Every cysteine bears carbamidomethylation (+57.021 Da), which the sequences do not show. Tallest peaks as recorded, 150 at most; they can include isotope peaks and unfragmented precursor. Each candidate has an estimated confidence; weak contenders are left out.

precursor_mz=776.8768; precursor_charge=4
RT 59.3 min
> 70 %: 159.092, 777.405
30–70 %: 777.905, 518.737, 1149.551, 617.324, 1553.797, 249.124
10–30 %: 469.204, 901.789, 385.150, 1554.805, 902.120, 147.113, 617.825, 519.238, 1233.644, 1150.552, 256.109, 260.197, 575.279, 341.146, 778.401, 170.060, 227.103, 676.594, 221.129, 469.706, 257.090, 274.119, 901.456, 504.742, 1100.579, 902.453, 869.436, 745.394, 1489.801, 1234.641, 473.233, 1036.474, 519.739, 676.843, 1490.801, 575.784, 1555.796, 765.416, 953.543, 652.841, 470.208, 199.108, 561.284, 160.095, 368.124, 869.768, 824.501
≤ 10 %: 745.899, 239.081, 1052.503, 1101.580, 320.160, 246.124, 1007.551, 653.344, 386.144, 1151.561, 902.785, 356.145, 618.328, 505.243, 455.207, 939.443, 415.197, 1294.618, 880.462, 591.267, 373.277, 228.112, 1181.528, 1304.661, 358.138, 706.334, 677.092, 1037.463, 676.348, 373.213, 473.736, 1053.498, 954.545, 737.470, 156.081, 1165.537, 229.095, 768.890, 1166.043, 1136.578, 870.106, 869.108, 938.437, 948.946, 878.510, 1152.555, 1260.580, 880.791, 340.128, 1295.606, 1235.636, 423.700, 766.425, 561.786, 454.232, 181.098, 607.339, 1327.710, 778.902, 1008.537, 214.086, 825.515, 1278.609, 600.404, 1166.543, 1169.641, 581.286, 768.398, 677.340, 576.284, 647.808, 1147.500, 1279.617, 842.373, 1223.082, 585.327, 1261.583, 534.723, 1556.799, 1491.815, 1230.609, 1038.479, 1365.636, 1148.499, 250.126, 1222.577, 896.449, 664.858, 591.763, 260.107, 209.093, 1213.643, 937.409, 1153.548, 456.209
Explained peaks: 147.11: y1; 159.09: imm W; 160.10: imm W isotope; 246.12: a2; 256.11: b2-H2O; 260.20: y2; 274.12: b2; 341.15: int. PEN; 373.28: y3; 385.15: b3-H2O; 454.23: int. IPEN; 600.40: y5; 607.34: y10^2; 676.35: y23^4; 676.59: y23^4 isotope; 676.84: y23^4 2nd isotope; 677.09: y23^4 3rd isotope; 706.33: int. PPTCLH; 737.47: y6; 768.40: y13-H2O^2; 768.89: y13-NH3^2; 824.50: y7; 869.11: y22^3; 869.44: y22^3 isotope; 869.77: y22^3 2nd isotope; 870.11: y22^3 3rd isotope; 901.46: y23^3; 901.79: y23^3 isotope; 902.12: y23^3 2nd isotope; 902.45: y23^3 3rd isotope; 937.41: b16-H2O^2; 953.54: y8; 954.55: y8 isotope; 1100.58: y9; 1101.58: y9 isotope; 1327.71: y11; 1489.80: y13-CH4SO; 1490.80: y13-CH4SO isotope; 1491.82: y13-CH4SO 2nd isotope; 1553.80: y13; 1554.81: y13 isotope; 1555.80: y13 2nd isotope; 1556.80: y13 3rd isotope
Top hit: WSEPPTCLHACVIPENIM[Oxidation]ESHNIILK (99%)
Modified residues: oxidation on M18
Chemical formula: C136H214N36O41S3
Monoisotopic mass: 3103.4929 Da
Precursor mass error: -4.8 ppm
Bonds covered: 14 of 25
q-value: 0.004
Source protein: Complement factor H (Cfh, P06909)
Organism: Mus musculus
Measured neutral mass: 3103.478 Da
Probable second peptide in the scan: TFAPEEISAM[Oxidation]VLTK (2+, m/z 776.90): 249.12: b2; 320.16: b3; 765.42: y7; 1007.55: y9; 1233.64: y11

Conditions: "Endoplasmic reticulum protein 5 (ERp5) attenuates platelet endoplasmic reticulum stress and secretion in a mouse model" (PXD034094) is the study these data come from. Origin (species): Mus musculus. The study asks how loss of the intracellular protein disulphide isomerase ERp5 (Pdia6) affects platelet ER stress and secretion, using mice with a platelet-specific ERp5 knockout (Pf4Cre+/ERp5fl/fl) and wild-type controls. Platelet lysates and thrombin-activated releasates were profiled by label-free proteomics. Recorded for this sample: genotype: wild type; material: platelet releasate; treatment: thrombin 0.5 U/ml; time: 5 min; sex: male. Protein cleavage by trypsin. Instrument: Q Exactive HF, HCD.